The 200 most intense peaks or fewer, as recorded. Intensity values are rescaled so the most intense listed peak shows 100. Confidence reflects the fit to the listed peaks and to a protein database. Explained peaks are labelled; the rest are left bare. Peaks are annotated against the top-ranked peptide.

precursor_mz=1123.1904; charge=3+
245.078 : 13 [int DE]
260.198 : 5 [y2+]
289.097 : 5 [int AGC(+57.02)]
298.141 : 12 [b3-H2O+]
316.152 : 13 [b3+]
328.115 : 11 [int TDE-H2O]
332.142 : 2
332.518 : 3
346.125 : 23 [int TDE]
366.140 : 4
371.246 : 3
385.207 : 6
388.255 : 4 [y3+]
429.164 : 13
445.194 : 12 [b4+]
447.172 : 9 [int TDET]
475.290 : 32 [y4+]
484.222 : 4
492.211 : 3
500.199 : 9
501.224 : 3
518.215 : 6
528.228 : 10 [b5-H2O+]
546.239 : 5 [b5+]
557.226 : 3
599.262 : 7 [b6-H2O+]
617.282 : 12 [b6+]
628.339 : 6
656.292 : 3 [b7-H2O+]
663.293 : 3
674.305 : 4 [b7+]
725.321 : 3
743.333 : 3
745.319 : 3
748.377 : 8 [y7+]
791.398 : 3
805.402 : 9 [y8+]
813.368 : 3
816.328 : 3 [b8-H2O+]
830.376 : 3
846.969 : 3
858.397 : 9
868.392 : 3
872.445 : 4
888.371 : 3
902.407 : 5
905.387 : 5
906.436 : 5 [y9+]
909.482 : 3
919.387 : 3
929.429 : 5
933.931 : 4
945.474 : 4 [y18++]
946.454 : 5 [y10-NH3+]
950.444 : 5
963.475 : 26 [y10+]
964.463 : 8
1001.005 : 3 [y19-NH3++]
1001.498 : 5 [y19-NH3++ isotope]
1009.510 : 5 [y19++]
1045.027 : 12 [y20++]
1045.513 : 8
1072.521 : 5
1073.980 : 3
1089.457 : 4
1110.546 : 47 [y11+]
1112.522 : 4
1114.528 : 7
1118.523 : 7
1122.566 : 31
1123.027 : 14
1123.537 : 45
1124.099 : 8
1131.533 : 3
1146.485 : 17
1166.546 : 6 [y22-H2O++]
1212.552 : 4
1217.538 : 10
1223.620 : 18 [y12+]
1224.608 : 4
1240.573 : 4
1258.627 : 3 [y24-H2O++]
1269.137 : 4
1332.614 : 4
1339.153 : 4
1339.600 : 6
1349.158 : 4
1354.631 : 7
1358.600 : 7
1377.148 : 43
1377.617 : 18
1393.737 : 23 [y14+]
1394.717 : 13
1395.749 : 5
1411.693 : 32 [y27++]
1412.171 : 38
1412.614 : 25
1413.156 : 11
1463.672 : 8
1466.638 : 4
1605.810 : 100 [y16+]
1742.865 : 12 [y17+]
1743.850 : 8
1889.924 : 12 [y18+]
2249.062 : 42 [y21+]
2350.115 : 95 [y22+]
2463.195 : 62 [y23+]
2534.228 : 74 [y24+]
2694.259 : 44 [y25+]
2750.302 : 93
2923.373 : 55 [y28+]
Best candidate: VTDETAGC(+57.02)ALTC(+57.02)AQFHPDGLIFGTGTGDSQIK 0.99
Mods: carbamidomethylation on C8 and carbamidomethylation on C12 | Formula: C143H223N39O51S2 | Theoretical neutral mass: 3366.5497 Da | Precursor mass error: -0.1 ppm | Share of listed intensity explained: 59% | Cleavages seen: 24 of 31 | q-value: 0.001 | Protein: Pre-mRNA-processing factor 19 (prpf19, Q7ZV92) | Measured neutral mass: 3366.549 Da | Order not fixed by the main ion series: V1-D3, P17-D18, G19-L20, T26-D28, I31-K32

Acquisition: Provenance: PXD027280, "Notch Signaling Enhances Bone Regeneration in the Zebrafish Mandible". Organism: Danio rerio. Sample details: material: regenerating mandible tissue. The digest was prepared with trypsin. Measurements were performed with Q Exactive HF as the instrument. Note that fragments of known charge are reported as if singly charged.